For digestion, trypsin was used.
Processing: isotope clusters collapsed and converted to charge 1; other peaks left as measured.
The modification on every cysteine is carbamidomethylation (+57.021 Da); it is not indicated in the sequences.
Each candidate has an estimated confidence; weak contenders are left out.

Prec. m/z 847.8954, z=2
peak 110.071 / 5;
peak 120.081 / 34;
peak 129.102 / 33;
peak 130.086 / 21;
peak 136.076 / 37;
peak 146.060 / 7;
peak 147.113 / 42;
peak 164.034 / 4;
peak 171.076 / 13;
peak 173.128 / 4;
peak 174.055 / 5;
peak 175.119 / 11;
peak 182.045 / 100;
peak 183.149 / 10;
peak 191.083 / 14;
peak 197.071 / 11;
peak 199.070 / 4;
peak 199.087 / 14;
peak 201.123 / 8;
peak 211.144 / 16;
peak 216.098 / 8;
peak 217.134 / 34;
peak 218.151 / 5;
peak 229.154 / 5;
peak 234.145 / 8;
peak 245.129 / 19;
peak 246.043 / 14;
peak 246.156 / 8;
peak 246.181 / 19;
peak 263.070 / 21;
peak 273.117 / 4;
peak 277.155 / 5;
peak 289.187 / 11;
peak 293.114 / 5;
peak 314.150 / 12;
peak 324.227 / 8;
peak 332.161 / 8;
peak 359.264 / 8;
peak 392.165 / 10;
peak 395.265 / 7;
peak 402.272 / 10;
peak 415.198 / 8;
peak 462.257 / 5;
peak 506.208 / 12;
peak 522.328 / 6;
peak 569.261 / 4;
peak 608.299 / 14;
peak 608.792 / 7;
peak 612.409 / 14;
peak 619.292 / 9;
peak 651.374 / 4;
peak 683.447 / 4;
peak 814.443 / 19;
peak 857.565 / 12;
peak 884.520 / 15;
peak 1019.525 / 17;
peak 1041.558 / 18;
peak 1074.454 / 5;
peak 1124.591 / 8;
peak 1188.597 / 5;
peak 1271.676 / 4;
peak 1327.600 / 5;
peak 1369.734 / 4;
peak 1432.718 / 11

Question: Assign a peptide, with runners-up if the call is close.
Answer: DM[Oxidation]PFM[Oxidation]NIYEYLVK (confidence 99%)

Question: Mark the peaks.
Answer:
| m/z | ion |
|---|---|
| 120.08 | imm. F |
| 129.10 | y1-H2O |
| 130.09 | y1-NH3 |
| 136.08 | imm. Y |
| 147.11 | y1 |
| 199.07 | b2-CH4SO |
| 229.15 | y2-NH3 |
| 246.18 | y2 |
| 263.07 | b2 |
| 359.26 | y3 |
| 392.17 | internal-M[Oxidation]PF |
| 506.21 | internal-PFM[Oxidation]N |
| 522.33 | y4 |
| 569.26 | internal-IYEY |
| 619.29 | internal-PFM[Oxidation]NI |
| 651.37 | y5 |
| 1041.56 | y8 |
| 1124.59 | y9-CH4SO |
| 1188.60 | y9 |
| 1432.72 | y11 |

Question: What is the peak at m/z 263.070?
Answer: m/z: 263.070 | Ion: b2 | Description: the first 2 residues (DM), charge 1+

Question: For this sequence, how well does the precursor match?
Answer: The deviation from the calculated m/z of 847.8939 is +1.8 ppm.

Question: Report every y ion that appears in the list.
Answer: y1, y2, y3, y4, y5, y8, y9 and y11.